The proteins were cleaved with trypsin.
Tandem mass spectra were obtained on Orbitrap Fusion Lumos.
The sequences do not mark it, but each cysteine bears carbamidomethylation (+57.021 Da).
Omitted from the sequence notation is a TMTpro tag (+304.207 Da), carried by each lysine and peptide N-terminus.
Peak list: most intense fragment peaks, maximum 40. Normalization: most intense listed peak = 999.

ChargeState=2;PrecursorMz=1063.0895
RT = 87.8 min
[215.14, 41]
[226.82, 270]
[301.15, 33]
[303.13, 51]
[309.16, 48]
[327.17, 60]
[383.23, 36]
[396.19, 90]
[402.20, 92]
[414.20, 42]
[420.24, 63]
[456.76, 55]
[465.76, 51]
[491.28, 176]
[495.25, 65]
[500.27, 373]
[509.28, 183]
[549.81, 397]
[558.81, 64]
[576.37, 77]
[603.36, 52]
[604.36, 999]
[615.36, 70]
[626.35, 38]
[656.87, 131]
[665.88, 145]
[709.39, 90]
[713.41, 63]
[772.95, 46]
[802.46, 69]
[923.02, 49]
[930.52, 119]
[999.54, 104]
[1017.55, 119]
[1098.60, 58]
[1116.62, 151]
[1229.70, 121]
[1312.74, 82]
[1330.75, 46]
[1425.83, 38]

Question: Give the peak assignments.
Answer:
215.14  internal LT
301.15  internal SNV
303.13  internal TSN
309.16  internal PTQ-18
327.17  internal PTQ
383.23  internal AIPT
402.20  internal TSNV
414.20  internal PTQS
420.24  b1
491.28  b2
576.37  a3
604.36  b3
626.35  internal PTQSVL
802.46  b5
930.52  b6
999.54  b7-18
1017.55  b7
1098.60  b8-18
1116.62  b8
1229.70  b9
1312.74  b10-18
1330.75  b10
1425.83  b11-18

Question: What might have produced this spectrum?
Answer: DAIPTQSVLTITSNVVY - 99%

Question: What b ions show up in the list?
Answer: b1, b2, b3, b5, b6, b7, b8, b9 and b10.

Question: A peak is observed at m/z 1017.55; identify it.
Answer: m/z 1017.55 is due to b7, that is, the first 7 residues (DAIPTQS), charge 1+.